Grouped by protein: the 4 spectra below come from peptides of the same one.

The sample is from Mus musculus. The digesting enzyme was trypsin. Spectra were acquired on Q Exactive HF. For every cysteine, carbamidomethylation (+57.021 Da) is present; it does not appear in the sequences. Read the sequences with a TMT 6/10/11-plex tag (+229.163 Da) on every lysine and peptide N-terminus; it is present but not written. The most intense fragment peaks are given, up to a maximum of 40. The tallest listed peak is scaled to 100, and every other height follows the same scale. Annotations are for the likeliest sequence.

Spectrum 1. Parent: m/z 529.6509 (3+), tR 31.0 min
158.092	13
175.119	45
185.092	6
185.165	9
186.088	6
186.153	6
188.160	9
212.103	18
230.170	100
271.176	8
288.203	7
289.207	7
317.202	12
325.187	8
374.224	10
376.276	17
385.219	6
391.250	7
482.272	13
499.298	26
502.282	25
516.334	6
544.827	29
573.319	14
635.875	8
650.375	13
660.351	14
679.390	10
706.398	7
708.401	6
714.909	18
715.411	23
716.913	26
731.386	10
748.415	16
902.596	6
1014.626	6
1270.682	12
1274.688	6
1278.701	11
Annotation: y1 +R at 175.119 | y2 +L at 288.203 | y4 +PN at 499.298 | y7 +SAK at 1014.626 | y10++ +GQA at 635.875 | b1 +S at 317.202 | b2 +G at 374.224 | b3 +Q at 502.282 | b4 +A at 573.319 | b5 +S at 660.351 | b6 +A at 731.386 | b7++ +K at 544.827 | b9++ +PN at 650.375 | y1-NH3 at 158.092 | y2-NH3 at 271.176 | y3-NH3 at 385.219 | y4-NH3 at 482.272 | a1 at 289.207 | internal-GQ at 186.088 | internal-PN at 212.103 | internal-PNL at 325.187 | internal-SAK at 516.334 | cleaved tag at 230.170
Possible sequences:
* SGQASAKPNLR: high, 99%

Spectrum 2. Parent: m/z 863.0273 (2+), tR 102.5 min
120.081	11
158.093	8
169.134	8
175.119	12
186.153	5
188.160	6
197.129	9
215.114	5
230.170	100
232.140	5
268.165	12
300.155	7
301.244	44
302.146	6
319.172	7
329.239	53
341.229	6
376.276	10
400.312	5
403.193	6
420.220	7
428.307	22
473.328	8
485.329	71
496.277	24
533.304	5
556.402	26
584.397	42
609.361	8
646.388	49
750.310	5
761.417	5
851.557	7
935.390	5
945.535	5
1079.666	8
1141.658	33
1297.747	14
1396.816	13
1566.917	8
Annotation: y1 +R at 175.119 | y2 +G at 232.140 | y3 +S at 319.172 | y4 +T at 420.220 | y5 +I at 533.304 | y6 +L at 646.388 | y7 +D at 761.417 | y9 +AL at 945.535 | y11 +PV at 1141.658 | y13 +GV at 1297.747 | y14 +V at 1396.816 | b1 +V at 329.239 | b2 +V at 428.307 | b3 +G at 485.329 | b4 +V at 584.397 | b7 +PVA at 851.557 | b9 +LD at 1079.666 | y1-NH3 at 158.093 | y2-NH3 at 215.114 | y3-NH3 at 302.146 | y4-NH3 at 403.193 | a1 at 301.244 | a2 at 400.312 | a4 at 556.402 | internal-VP-CO at 169.134 | internal-VP at 197.129 | internal-PVA at 268.165 | internal-ALD at 300.155 | internal-PVALD at 496.277 | internal-PVALDL at 609.361 | cleaved tag at 230.170
Possible sequences:
* VVGVPVALDLITSGR: high, 99%

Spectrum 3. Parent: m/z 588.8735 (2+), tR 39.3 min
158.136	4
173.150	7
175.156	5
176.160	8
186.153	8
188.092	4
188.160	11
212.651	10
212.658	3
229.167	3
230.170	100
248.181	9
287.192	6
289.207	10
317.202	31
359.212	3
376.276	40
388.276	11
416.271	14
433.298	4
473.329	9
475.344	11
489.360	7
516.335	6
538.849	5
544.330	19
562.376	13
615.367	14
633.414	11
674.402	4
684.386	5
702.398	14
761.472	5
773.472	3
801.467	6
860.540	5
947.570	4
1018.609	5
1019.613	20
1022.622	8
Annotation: y1 +K at 376.276 | y2 +V at 475.344 | y3 +S at 562.376 | y4 +A at 633.414 | y5 +Q at 761.472 | y6 +V at 860.540 | b1 +S at 317.202 | b2 +V at 416.271 | b3 +Q at 544.330 | b4 +A at 615.367 | b5 +S at 702.398 | b6 +V at 801.467 | b5-H2O at 684.386 | a1 at 289.207 | a2 at 388.276 | a3 at 516.335 | a5 at 674.402 | a6 at 773.472 | cleaved tag at 230.170
Possible sequences:
* SVQASVK: high, 99%

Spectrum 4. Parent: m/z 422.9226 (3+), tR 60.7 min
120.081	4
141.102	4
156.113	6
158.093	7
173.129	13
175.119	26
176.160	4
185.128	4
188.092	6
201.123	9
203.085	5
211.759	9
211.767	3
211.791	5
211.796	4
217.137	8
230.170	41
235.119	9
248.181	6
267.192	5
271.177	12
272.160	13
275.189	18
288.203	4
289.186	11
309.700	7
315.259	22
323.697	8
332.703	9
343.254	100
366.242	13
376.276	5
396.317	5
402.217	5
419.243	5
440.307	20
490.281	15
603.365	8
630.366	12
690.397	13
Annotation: y1 +R at 175.119 | y2 +I at 288.203 | y3 +M at 419.243 | y4 +A at 490.281 | y5 +L at 603.365 | y6 +S at 690.397 | b1 +L at 343.254 | b2 +P at 440.307 | b3++ +H at 289.186 | b4++ +S at 332.703 | y1-NH3 at 158.093 | y2-NH3 at 271.177 | y3-NH3 at 402.217 | b4-H2O++ at 323.697 | a1 at 315.259 | internal-SL-CO at 173.129 | internal-LA at 185.128 | internal-SL at 201.123 | internal-AM at 203.085 | internal-PH at 235.119 | internal-SLA at 272.160 | cleaved tag at 230.170
Possible sequences:
* LPHSLAMIR: high, 99%

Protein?
Peroxisomal bifunctional enzyme (Ehhadh, Q9DBM2).

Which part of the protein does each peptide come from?
LPHSLAMIR (7-15), VVGVPVALDLITSGR (140-154), SVQASVK (234-240), SGQASAKPNLR (349-359).

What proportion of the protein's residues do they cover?
Sequence coverage: 42/718 residues, 6%.